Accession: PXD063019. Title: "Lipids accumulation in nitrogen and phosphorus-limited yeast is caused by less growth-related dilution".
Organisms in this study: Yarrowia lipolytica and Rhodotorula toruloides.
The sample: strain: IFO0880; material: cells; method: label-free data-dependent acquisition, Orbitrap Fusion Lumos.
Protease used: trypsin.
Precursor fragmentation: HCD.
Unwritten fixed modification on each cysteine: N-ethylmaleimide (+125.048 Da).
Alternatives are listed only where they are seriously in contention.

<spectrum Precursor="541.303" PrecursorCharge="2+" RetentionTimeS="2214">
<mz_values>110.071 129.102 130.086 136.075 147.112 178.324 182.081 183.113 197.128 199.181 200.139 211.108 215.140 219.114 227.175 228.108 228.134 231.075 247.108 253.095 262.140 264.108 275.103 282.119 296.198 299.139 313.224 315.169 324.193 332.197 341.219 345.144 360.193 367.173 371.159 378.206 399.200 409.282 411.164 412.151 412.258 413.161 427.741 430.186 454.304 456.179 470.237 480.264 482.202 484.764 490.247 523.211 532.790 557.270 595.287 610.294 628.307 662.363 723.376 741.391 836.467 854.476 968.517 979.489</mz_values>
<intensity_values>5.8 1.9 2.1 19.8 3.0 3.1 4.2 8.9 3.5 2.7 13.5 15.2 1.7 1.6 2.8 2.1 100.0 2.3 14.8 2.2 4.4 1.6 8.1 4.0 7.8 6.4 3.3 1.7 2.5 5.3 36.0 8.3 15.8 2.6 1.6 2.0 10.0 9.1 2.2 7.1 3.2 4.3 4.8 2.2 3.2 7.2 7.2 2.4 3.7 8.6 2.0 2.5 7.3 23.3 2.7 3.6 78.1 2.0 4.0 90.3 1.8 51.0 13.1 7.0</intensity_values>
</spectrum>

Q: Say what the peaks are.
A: 147.112 y1 | 262.140 y2 | 399.200 y3 | 470.237 y4 | 557.270 y5 | 628.307 y6 | 741.391 y7 | 854.476 y8 | 427.741 y8++ | 968.517 y9 | 484.764 y9++ | 228.134 b2 | 341.219 b3 | 454.304 b4 | 129.102 y1-H2O | 130.086 y1-NH3 | 610.294 y6-H2O | 723.376 y7-H2O | 836.467 y8-H2O | 211.108 b2-NH3 | 324.193 b3-NH3 | 200.139 a2 | 313.224 a3 | 532.790 parent-NH3++ | 199.181 IL-CO internal | 227.175 IL internal | 253.095 HD internal | 367.173 ASAH internal | 411.164 SAHD internal | 412.258 NILA internal | 110.071 imm. H

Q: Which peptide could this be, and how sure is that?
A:
1. LNILASAHDK, very strong, 99%

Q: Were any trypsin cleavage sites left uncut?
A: It has none.

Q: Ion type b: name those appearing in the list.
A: b2, b3 and b4.

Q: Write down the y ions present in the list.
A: y1, y2, y3, y4, y5, y6, y7, y8 and y9.

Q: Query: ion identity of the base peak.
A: Peak at m/z 228.134, assigned b2: the first 2 residues (LN), charge 1+.